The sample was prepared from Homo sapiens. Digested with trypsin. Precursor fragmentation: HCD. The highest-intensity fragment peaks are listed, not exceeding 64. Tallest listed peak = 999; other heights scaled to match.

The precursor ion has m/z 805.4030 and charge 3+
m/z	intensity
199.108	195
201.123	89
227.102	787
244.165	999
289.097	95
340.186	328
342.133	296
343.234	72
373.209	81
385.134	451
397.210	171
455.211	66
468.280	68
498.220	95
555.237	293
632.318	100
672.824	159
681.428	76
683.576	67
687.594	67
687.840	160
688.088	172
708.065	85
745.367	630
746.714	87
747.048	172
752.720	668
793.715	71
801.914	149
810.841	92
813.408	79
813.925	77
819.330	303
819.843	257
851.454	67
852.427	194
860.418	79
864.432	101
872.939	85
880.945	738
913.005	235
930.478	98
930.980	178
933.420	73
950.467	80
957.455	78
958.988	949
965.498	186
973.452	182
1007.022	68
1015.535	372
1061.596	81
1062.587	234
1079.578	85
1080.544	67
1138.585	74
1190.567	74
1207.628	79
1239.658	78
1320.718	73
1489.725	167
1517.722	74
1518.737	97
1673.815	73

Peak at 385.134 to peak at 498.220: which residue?
That is a gap of 113.086, so it matches leucine or isoleucine (L/I) (residue mass 113.084).

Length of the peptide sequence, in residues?
Length: 23 residues.

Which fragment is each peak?
244.165 (y2+) | 958.988 (y19++) | 227.102 (PE internal) | 880.945 (y17++) | 752.720 (y22+++) | 745.367 (y14++) | 385.134 (b3+) | 1015.535 (y20++) | 340.186 (PEL internal) | 555.237 (b5+) | 199.108 (PE-CO internal) | 852.427 (y16++) | 930.980 (y18++ M+1) | 397.210 (PELG internal) | 1489.725 (y14+) | 687.840 (y13-H2O++) | 801.914 (y15++) | 632.318 (y12++) | 930.478 (y18++) | 498.220 (b4+) | 950.467 (y19-NH3++) | 681.428 (y7+) | 343.234 (y3+) | 1007.022 (y20-NH3++)

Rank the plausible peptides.
1. (carb)-DPELGVGTLPEHDSQDAGPIVPK (99%)